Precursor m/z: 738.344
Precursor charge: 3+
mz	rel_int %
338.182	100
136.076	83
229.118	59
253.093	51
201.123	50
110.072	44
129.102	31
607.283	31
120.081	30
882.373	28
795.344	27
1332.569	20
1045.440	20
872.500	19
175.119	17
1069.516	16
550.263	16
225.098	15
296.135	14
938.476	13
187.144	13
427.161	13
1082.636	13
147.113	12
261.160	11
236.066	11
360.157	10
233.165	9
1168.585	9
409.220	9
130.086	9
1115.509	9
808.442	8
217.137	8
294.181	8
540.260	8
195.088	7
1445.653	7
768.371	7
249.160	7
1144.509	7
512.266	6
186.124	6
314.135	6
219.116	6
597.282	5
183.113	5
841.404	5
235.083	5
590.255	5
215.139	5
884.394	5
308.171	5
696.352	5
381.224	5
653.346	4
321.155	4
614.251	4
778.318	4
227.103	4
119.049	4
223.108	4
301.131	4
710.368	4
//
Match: VEMITGHIGMVYSGMGPDYR - 0.99
Formula: C96H149N25O29S3; Bonds covered: 13 of 19; Precursor neutral mass: 2212.010 Da
Peak identities:
338.18 → y(2)
136.08 → imm Y
229.12 → b(2)
201.12 → a(2)
110.07 → imm H
607.28 → y(5)
882.37 → y(8)
795.34 → y(7)
1332.57 → y(12)
1045.44 → y(9)
175.12 → y(1)
1069.52 → b(10)
550.26 → y(4)
296.14 → int. TGH
938.48 → b(9)
187.14 → int. IT-28
360.16 → b(3)
1168.59 → b(11)
409.22 → int. ITGH
195.09 → int. GH
1445.65 → y(13)
768.37 → b(7)
1144.51 → y(10)
590.26 → y(5)-17
215.14 → int. IT
308.17 → int. GHI
321.16 → y(2)-17
778.32 → y(7)-17

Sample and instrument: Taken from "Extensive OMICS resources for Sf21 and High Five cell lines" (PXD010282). The study covers Spodoptera frugiperda and Trichoplusia ni. Conditions of this sample: strain: Sf21; material: cells; extract: tryptic peptides, high pH reversed-phase prefractionated; method: MaxQuant Andromeda peak list, HCD FTMS. The digest was prepared with trypsin. These are deconvoluted peaks, so an ion of higher charge, the precursor included, can appear at its 1+ m/z.